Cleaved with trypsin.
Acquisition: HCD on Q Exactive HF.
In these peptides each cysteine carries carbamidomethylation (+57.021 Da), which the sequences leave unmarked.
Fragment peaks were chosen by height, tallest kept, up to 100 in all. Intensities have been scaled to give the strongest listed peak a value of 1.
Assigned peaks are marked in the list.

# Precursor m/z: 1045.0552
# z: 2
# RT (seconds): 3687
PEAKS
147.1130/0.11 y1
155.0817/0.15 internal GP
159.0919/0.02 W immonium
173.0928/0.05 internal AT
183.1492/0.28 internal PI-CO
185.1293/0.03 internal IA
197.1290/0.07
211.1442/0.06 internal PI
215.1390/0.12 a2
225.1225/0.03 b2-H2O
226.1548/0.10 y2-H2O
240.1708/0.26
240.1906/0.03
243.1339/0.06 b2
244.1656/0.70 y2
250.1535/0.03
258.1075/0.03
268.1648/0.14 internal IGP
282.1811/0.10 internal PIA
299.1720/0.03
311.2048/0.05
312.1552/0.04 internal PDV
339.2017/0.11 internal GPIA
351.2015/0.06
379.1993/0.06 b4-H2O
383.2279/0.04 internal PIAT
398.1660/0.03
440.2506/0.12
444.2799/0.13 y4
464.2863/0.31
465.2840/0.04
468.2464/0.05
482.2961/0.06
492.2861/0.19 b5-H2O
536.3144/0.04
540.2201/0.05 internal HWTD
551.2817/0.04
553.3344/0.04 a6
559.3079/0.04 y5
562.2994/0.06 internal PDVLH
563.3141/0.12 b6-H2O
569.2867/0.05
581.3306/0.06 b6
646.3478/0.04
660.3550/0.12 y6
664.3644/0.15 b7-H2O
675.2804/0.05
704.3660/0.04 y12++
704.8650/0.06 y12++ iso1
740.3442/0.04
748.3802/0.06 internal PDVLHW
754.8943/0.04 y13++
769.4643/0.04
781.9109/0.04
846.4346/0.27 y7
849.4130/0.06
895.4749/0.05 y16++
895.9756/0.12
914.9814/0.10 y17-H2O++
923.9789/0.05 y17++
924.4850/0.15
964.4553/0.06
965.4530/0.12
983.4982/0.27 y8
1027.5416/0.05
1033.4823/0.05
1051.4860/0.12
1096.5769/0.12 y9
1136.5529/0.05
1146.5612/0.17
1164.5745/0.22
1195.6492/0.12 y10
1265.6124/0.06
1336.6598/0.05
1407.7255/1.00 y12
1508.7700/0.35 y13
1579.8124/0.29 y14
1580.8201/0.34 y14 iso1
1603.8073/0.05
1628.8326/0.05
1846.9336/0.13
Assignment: EIGPIATPDVLHWTDSLPK (confidence 0.99)
Molecular formula: C96H149N23O29 | Theoretical neutral mass: 2088.0892 Da | Error: +3.2 ppm | Explained intensity: 68% | Measured neutral mass: 2088.096 Da | Residues whose order the peaks leave open: E1-I2, P4-I5, P8-D9, S16-L17